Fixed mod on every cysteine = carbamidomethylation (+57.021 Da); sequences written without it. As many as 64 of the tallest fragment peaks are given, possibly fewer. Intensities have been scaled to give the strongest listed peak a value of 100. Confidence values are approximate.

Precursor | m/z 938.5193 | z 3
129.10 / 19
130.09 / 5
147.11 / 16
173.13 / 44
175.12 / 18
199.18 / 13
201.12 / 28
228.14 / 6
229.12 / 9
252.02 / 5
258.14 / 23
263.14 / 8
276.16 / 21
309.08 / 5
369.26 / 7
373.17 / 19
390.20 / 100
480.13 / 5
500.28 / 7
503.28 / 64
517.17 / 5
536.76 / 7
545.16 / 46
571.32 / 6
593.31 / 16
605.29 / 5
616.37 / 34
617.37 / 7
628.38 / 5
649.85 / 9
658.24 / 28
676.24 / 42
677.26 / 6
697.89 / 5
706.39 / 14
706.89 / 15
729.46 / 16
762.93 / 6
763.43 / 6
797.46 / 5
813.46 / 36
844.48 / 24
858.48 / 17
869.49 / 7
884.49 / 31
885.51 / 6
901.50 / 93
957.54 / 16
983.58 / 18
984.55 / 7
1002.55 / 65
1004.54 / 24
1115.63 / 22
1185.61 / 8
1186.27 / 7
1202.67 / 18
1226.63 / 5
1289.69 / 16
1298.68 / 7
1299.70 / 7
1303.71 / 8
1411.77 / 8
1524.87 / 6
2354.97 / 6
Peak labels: 147.11 is y1; 276.16 is y2; 390.20 is y3; 503.28 is y4; 616.37 is y5; 729.46 is y6; 844.48 is y7; 901.50 is y8; 1002.55 is y9; 1115.63 is y10; 1202.67 is y11; 1289.69 is y12; 369.26 is b3; 571.32 is b5; 536.76 is b9++; 1185.61 is b10; 593.31 is b10++; 1298.68 is b11; 649.85 is b11++; 1411.77 is b12; 706.39 is b12++; 1524.87 is b13; 762.93 is b13++; 129.10 is y1-H2O; 130.09 is y1-NH3; 258.14 is y2-H2O; 373.17 is y3-NH3; 173.13 is LS-CO internal; 201.12 is LS internal; 228.14 is LN internal; 229.12 is DL internal; 706.89 is b12++ M+1; 763.43 is b13++ M+1; 1299.70 is b11 M+1
Interpretation: RIVSDQNMQILLLSSLTGDLLLNEK [99%]
Modified residues: none
Chemical formula: C122H213N33O40S
Precursor error: -0.3 ppm
Intensity explained: 65%
Bonds covered: 18 of 24
Source protein: Protocadherin beta-7 (PCDHB7, Q9Y5E2)
Position in protein: 65-89
Taxon: Homo sapiens
Observed mass: 2812.536 Da
Stretches of unproven order: R1-V3, S4-D5, Q6-Q9

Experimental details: Species of origin: Homo sapiens. Peptide fragmentation: HCD.